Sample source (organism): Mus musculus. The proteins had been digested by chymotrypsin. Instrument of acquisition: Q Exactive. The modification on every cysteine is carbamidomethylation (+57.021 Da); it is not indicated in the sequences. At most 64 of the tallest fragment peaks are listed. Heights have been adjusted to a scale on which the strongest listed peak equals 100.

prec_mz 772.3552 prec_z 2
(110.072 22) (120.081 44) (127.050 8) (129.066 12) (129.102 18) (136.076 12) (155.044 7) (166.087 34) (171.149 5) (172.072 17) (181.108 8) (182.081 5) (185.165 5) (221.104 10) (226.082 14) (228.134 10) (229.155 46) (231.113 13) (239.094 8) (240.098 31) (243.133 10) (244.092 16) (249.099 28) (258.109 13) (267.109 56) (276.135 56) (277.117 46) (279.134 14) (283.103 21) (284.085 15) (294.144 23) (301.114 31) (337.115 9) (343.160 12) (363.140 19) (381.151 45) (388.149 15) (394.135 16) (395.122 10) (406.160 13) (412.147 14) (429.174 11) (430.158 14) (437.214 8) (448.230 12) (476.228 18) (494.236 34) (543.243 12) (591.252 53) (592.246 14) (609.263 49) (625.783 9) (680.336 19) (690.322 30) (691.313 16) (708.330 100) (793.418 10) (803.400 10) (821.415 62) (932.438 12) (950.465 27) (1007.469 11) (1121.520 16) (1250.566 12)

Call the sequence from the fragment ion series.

The precursor's neutral mass is 1542.696 Da, given m/z 772.3552 and charge 2+.

With a proton (1.007) as the starting point, the b ladder from the N-terminus reads:
b2 267.109: +266.102 = a gap (could be E + H, in either order)
b3 381.151: +114.042 = N
b4 494.236: +113.085 = L/I
b5 609.263: +115.027 = D
b6 708.330: +99.067 = V
b7 821.415: +113.085 = L/I
b8 950.465: +129.050 = E
b9 1007.469: +57.004 = G
b10 1121.520: +114.051 = N
b11 1250.566: +129.046 = E
Final b -> MH+ less water: 275.13 = a gap (could be F + Q, or K + M(+15.99), in either order)

Reading, N- to C-terminus: [266.102 Da]NLDVLEGNE[275.13 Da] (unresolved stretches are given as masses). Read L as L or I.

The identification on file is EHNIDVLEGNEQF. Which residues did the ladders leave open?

Gap 266.102 -> EH (266.102)
Gap 275.13 -> QF (275.127)
The whole peptide comes to 1542.695 Da, against 1542.696 measured.

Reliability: 99%
Annotation: 708.330 = b6 | 821.415 = b7 | 276.135 = y2-H2O | 267.109 = b2 | 591.252 = b5-H2O | 609.263 = b5 | 277.117 = y2-NH3 | 381.151 = b3 | 120.081 = immonium F | 494.236 = b4 | 166.087 = y1 | 240.098 = int(EQ-H2O) | 301.114 = int(EGN) | 690.322 = b6-H2O | 249.099 = b2-H2O | 950.465 = b8 | 294.144 = y2 | 110.072 = immonium H | 283.103 = int(EGN-H2O) | 363.140 = b3-H2O | 680.336 = a6 | 476.228 = b4-H2O | 172.072 = int(GN) | 1121.520 = b10 | 244.092 = int(NE) | 430.158 = int(EGNE) | 226.082 = int(NE-H2O) | 258.109 = int(EQ) | 406.160 = y3-NH3 | 932.438 = b8-H2O | 343.160 = int(NID) | 1250.566 = b11 | 429.174 = int(GNEQ) | 1007.469 = b9 | 228.134 = int(NI) | 243.133 = int(LE) | 803.400 = b7-H2O | 793.418 = a7 | 625.783 = b11 2+